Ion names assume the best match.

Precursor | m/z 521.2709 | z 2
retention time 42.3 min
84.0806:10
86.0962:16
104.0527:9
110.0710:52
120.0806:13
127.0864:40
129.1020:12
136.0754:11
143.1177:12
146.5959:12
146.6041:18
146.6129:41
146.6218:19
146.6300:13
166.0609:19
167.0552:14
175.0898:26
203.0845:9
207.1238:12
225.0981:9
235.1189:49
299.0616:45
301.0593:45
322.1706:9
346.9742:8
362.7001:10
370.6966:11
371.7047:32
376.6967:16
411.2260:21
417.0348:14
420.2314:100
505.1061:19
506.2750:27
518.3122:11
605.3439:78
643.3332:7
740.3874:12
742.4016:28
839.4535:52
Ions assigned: 518.3122 [y4+]; 605.3439 [y5+]; 742.4016 [y6+]; 371.7047 [y6++]; 839.4535 [y7+]; 420.2314 [y7++]; 203.0845 [b2+]; 362.7001 [y6-H2O++]; 411.2260 [y7-H2O++]; 175.0898 [a2+]; 207.1238 [internal PH-CO]; 225.0981 [internal HS]; 235.1189 [internal PH]; 86.0962 [immonium L/I]; 104.0527 [immonium M]; 110.0710 [immonium H]
Candidate peptides:
- AMPHSIMRV (0.99)
Formula: C44H76N14O11S2
Monoisotopic mass: 1040.5259 Da
Error: +1.3 ppm
Intensity explained: 53%
Backbone bonds with an ion: 4 of 8
Protein match: Beta-centractin (ACTR1B, P42025)
Location: 175-183
Protein's organism: Homo sapiens
Measured neutral mass: 1040.527 Da
Order taken from the database: A1-M2, I6-V9

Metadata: The sample was taken from Homo sapiens. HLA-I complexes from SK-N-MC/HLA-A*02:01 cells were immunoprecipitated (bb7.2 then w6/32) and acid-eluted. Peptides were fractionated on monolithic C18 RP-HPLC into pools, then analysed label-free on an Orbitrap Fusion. Recorded for this sample: run type: fraction series; strain: SK-N-MC expressing HLA-A*02:01; material: cells; health: Ewing sarcoma; treatment: interferon gamma; dose: 100 IU/mL; time: 24 h; extract: HLA class I peptides (bb7.2 immunoprecipitation); fraction: 8. Keep in mind that nobody digested this sample with a protease before measuring it. Measured on Orbitrap Fusion (HCD).